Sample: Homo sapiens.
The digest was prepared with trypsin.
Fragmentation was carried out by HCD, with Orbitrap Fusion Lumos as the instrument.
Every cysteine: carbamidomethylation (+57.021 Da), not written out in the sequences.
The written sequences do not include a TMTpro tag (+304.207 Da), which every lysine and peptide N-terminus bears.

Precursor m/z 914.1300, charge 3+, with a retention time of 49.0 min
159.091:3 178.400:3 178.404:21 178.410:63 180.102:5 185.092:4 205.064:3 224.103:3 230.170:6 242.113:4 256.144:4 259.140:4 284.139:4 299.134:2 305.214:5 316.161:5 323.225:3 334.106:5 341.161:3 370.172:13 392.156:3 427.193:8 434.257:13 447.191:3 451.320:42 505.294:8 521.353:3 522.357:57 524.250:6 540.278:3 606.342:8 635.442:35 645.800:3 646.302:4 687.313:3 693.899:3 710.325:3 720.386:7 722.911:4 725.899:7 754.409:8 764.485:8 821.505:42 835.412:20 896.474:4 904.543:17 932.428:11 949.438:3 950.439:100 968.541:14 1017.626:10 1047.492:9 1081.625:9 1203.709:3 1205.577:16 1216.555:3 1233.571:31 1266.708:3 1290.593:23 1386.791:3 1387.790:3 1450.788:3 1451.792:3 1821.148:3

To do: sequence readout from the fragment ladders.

Precursor neutral mass is 2739.368 Da (m/z 914.1300, charge state 3+).

The y ladder begins at 19.018 (water plus a proton) and is read from the C-terminus:
y1 451.320: +432.302 = K(+304.21)
y2 522.357: +71.037 = A
y3 635.442: +113.085 = L/I
y4 764.485: +129.043 = E
y5 821.505: +57.020 = G
y6 968.541: +147.036 = M(+15.99)
y7 1081.625: +113.084 = L/I
y9 1266.708: +185.083 = tentatively A + N, or G + Q, order unknown
y11 1450.788: +184.080 = tentatively P + S, order unknown
Remaining mass between the last y ion and MH+: 1289.59 = a gap (residues unknown)

Beginning at a proton (1.007), read the b ions from the N-terminus:
b1 434.257: +433.250 = E with the terminal +304.21
b2 505.294: +71.037 = A
b3 606.342: +101.048 = T
b4 720.386: +114.044 = N
b5 835.412: +115.026 = D
b6 950.439: +115.027 = D
b7 1047.492: +97.053 = P
b8 1233.571: +186.079 = W
b9 1290.593: +57.022 = G

The steps fix EATNDDPWG<gap 184.080><gap 185.083>LM[Oxidation]GELAK, where a mass stands for residues that they leave open. Any L could be I.

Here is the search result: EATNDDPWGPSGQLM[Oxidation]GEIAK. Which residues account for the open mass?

184.080 Da is PS, whose residues add up to 184.085.
185.083 Da is GQ, whose residues add up to 185.080.
Its calculated mass is 2739.367 Da, and the precursor gives 2739.368.

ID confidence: 99%
Explained peaks: 451.320 (y1); 522.357 (y2); 635.442 (y3); 764.485 (y4); 821.505 (y5); 968.541 (y6); 1081.625 (y7); 1266.708 (y9); 1450.788 (y11); 725.899 (y11 2+); 754.409 (y12 2+); 434.257 (b1); 505.294 (b2); 606.342 (b3); 720.386 (b4); 835.412 (b5); 950.439 (b6); 1047.492 (b7); 1233.571 (b8); 1290.593 (b9); 904.543 (y6-CH4SO); 1017.626 (y7-CH4SO); 1386.791 (y11-CH4SO); 693.899 (y11-CH4SO 2+); 932.428 (b6-H2O); 1216.555 (b8-NH3); 1205.577 (a8); 185.092 (internal-PS); 205.064 (internal-M[Oxidation]G); 224.103 (internal-GPS-H2O); 242.113 (internal-GPS); 256.144 (internal-PW-CO); 284.139 (internal-PW); 299.134 (internal-GPSG); 334.106 (internal-M[Oxidation]GE); 341.161 (internal-PWG); 370.172 (internal-PSGQ); 447.191 (internal-LM[Oxidation]GE); 159.091 (immonium W); 305.214 (whole tag); 1387.790 (y11-CH4SO M+1); 1451.792 (y11 M+1)